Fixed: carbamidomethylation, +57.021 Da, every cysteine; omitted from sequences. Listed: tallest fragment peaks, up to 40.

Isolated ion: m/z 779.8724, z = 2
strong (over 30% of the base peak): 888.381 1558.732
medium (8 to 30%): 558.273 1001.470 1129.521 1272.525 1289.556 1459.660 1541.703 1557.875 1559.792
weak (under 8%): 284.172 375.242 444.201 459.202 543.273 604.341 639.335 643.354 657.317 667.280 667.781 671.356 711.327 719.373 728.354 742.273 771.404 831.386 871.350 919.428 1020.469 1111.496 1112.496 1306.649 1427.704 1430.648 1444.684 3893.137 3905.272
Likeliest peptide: VGICQICANVCHK, very high
Molecular formula: C63H107N21O19S3 | Theoretical neutral mass: 1557.7214 Da | Precursor neutral mass: 1557.730 Da | Order not shown by the fragments: G2-I3, H12-K13
Ions assigned: 284.172 (y2); 444.201 (y3); 459.202 (internal GICQ); 543.273 (y4); 558.273 (b5); 657.317 (y5); 671.356 (b6); 711.327 (y6-NH3); 728.354 (y6); 831.386 (b7); 871.350 (y7-NH3); 888.381 (y7); 1001.470 (y8); 1112.496 (y9-NH3); 1129.521 (y9); 1272.525 (y10-NH3); 1289.556 (y10); 1459.660 (y12); 1558.732 (prec)

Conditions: This one is from Adineta vaga. The sample: material: whole animal soluble protein extract. The peptides result from digestion with trypsin. The instrument in this experiment was timsTOF Pro.